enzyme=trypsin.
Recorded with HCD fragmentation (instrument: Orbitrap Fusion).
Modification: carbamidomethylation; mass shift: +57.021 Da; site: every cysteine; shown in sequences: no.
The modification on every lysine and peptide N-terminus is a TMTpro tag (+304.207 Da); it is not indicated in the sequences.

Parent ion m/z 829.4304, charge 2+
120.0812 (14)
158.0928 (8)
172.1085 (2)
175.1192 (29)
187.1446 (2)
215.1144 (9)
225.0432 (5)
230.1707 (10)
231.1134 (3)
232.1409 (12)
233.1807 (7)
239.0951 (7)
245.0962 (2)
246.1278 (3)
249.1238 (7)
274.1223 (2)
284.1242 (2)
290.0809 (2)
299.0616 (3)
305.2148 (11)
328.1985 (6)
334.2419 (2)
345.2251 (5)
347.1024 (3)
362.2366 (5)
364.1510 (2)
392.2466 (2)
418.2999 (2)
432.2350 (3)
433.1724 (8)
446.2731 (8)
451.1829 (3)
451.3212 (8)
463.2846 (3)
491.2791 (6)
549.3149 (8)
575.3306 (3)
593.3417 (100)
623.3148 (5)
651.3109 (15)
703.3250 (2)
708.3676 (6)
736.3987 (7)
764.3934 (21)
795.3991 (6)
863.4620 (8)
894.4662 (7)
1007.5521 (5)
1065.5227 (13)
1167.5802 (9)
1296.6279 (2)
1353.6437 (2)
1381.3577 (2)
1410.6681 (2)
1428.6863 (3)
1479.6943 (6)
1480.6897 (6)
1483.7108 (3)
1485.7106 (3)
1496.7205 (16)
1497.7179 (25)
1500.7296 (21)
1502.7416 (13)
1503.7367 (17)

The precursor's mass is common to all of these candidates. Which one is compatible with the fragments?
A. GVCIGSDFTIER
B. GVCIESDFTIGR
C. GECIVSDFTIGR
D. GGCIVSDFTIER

Answer: C, GECIVSDFTIGR.

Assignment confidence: 99%
Ions assigned:
m/z 120.0812: Imm-F
m/z 158.0928: y1-NH3
m/z 175.1192: y1
m/z 215.1144: y2-NH3
m/z 231.1134: int FT-H2O
m/z 232.1409: y2
m/z 246.1278: int CI-CO
m/z 249.1238: int FT
m/z 274.1223: int CI
m/z 290.0809: int EC
m/z 305.2148: intact tag
m/z 328.1985: y3-NH3
m/z 334.2419: a1
m/z 345.2251: y3
m/z 362.2366: b1
m/z 364.1510: int DFT
m/z 446.2731: y4
m/z 451.1829: int SDFT
m/z 463.2846: a2
m/z 491.2791: b2
m/z 575.3306: y5-H2O
m/z 593.3417: y5
m/z 623.3148: a3
m/z 651.3109: b3
m/z 708.3676: y6
m/z 736.3987: a4
m/z 764.3934: b4
m/z 795.3991: y7
m/z 863.4620: b5
m/z 894.4662: y8
m/z 1007.5521: y9
m/z 1065.5227: b7
m/z 1167.5802: y10
m/z 1296.6279: y11